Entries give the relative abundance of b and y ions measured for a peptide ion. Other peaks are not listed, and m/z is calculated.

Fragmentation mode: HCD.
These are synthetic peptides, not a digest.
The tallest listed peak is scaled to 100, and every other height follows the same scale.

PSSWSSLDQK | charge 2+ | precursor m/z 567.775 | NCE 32
147.1128	37	y1
185.0921	64	b2
272.1241	32	b3
275.1714	52	y2
390.1983	29	y3
458.2034	12	b4
503.2824	13	y4
545.2354	2	b5
590.3144	35	y5
632.2675	2	b6
677.3464	100	y6
860.3785	26	b8
863.4258	44	y7
950.4578	79	y8
1037.4899	92	y9

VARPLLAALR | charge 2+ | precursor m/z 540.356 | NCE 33
171.1128	19	b2
175.1190	75	y1
288.2030	3	y2
325.7210	2	b6++
327.2139	63	b3
359.2401	4	y3
361.2396	8	b7++
377.2527	18	y7++
396.7581	6	b8++
430.2773	8	y4
453.3002	1	b9++
490.8218	5	y9++
537.3508	4	b5
543.3613	11	y5
650.4348	8	b6
656.4454	5	y6
721.4719	15	b7
753.4981	100	y7
792.5090	30	b8
905.5931	20	b9

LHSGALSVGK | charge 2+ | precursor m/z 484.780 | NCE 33
147.1128	39	y1
204.1343	45	y2
251.1503	100	b2
303.2027	15	y3
338.1823	13	b3
390.2347	14	y4
428.2378	83	y9++
574.3559	5	y6
579.3250	7	b6
631.3774	20	y7
666.3569	10	b7
718.4094	82	y8